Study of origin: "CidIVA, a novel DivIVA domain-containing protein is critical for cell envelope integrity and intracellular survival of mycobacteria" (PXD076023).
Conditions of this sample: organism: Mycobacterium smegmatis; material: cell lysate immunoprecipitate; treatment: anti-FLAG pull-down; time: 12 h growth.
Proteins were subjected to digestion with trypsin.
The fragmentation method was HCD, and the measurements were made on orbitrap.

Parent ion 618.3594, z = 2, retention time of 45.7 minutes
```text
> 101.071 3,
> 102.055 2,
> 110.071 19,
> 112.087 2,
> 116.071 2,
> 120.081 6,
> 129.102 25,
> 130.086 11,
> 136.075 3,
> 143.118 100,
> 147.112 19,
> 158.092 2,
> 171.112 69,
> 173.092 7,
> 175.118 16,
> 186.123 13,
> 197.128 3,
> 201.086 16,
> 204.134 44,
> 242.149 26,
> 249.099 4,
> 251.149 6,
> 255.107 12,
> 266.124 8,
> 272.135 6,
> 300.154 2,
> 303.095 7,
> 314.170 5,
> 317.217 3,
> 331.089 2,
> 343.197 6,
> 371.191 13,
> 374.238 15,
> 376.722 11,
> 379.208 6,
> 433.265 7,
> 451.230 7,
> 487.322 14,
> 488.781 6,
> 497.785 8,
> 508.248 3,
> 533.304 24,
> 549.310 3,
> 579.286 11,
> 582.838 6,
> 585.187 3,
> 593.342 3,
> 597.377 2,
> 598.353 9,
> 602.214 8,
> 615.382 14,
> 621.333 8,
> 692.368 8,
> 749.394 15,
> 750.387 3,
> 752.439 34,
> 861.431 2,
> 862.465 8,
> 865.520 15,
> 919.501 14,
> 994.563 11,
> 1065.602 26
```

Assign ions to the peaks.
{"Imm-Q": 101.071, "Imm-E": 102.055, "Imm-H": 110.071, "y1-H2O": 129.102, "y1-NH3": 130.086, "a2": 143.118, "y1": 147.112, "b2": 171.112, "int AE-CO": 173.092, "y2-H2O": 186.123, "int AE": 201.086, "y2": 204.134, "b3": 242.149, "int LH": 251.149, "int HQ": 266.124, "int VAE": 300.154, "int AEL": 314.170, "y3": 317.217, "a4": 343.197, "b4": 371.191, "y4": 374.238, "y7^2": 376.722, "int LHQ": 379.208, "y8^2": 433.265, "int AELH": 451.230, "y5": 487.322, "y9-H2O^2": 488.781, "y9^2": 497.785, "int ELHQ": 508.248, "y10^2": 533.304, "y11^2": 582.838, "a6": 593.342, "y6-NH3": 598.353, "y6": 615.382, "b6": 621.333, "b7": 749.394, "y7": 752.439, "y8": 865.520, "b9": 919.501, "y9": 994.563, "y10": 1065.602}

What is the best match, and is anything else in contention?
AVAELHQLGLGK [99%]